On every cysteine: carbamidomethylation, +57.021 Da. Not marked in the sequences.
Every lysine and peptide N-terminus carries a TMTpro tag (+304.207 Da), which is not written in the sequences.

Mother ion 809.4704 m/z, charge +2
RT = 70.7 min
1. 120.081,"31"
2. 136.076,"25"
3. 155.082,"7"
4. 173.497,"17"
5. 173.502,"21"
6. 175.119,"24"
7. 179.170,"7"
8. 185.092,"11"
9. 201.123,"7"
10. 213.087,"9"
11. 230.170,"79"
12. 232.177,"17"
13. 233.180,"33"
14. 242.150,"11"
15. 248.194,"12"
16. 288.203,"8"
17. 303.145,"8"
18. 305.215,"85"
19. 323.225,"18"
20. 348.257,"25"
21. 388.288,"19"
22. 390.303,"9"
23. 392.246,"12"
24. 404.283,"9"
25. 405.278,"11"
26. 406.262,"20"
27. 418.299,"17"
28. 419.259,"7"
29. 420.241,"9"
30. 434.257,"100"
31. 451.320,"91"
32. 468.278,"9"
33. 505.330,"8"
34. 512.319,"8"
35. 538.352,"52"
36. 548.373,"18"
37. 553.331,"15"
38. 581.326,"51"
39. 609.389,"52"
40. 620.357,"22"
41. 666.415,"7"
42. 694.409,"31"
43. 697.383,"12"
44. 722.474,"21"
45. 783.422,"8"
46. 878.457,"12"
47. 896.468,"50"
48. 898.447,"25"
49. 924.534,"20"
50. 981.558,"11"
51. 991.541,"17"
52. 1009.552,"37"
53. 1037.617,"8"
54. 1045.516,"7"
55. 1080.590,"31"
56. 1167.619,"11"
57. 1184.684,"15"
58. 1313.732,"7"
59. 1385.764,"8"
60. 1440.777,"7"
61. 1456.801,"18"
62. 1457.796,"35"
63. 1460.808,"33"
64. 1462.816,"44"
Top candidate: EFLDSLASK
Chance of being right: 0.99
Chemical formula: C61[13C]14H122N12[15N]4O22 | Monoisotopic mass: 1616.9271 Da | Precursor mass error: -0.5 ppm | Intensity explained: 53% | Bond coverage: 7 of 8 | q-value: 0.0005 | Organism: Rattus norvegicus | Observed mass: 1616.926 Da | Order not fixed by the main ion series: D4-S5
Fragment annotation:
120.081  imm F
201.123  internal SL
305.215  intact tag
406.262  a1
434.257  b1
451.320  y1
538.352  y2
553.331  a2
581.326  b2
609.389  y3
666.415  a3
694.409  b3
722.474  y4
878.457  b5-H2O
896.468  b5
924.534  y6
981.558  a6
991.541  b6-H2O
1009.552  b6
1037.617  y7
1080.590  b7
1167.619  b8
1184.684  y8

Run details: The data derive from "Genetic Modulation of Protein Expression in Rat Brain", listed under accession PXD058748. The sample was taken from Rattus norvegicus. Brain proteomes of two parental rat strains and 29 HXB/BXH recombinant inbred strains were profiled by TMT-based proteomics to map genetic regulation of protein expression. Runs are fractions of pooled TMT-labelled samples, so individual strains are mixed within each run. Experimental condition: material: whole brain. Enzyme used for proteolysis: trypsin. Which instrument and fragmentation? Orbitrap Fusion and HCD.